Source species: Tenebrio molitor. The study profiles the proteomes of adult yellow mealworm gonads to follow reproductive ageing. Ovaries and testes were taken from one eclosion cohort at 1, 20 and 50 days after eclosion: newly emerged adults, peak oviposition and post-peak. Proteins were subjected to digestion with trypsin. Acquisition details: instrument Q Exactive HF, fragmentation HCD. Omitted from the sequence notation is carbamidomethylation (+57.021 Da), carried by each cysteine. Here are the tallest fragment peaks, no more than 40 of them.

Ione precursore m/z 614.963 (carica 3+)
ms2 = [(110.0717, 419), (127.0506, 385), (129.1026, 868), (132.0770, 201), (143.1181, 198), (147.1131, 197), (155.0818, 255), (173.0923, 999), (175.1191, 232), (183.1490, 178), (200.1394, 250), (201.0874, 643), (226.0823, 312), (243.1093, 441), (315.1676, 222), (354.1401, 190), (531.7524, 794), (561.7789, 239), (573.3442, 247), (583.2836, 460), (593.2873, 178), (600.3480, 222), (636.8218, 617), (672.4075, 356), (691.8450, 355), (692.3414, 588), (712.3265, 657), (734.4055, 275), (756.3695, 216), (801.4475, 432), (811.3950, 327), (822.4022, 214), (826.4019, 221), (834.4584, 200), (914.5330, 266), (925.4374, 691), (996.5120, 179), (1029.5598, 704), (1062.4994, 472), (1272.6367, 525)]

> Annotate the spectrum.
175.1191  y1 +R
583.2836  y5
712.3265  y6 +E
811.3950  y7 +V
925.4374  y8 +N
1062.4994  y9 +H
531.7524  y9^2
1272.6367  y11 +PI
636.8218  y11^2
201.0874  b2 +AE
691.8450  y12-H2O^2
692.3414  y12-NH3^2
756.3695  y13-NH3^2
173.0923  a2
243.1093  int. NQ
110.0717  immonium H

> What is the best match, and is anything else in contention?
AENQQPIHNVESYTGR
Confidence in the match: 99%

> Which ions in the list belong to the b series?
b2.

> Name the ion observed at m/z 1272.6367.
The annotation at m/z 1272.6367 is y11, which stands for the last 11 residues (PIHNVESYTGR), charge 1+.

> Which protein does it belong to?
Oxidoreductase YrbE (GEV33_010010, A0A8J6HFN3), residues 296 to 311.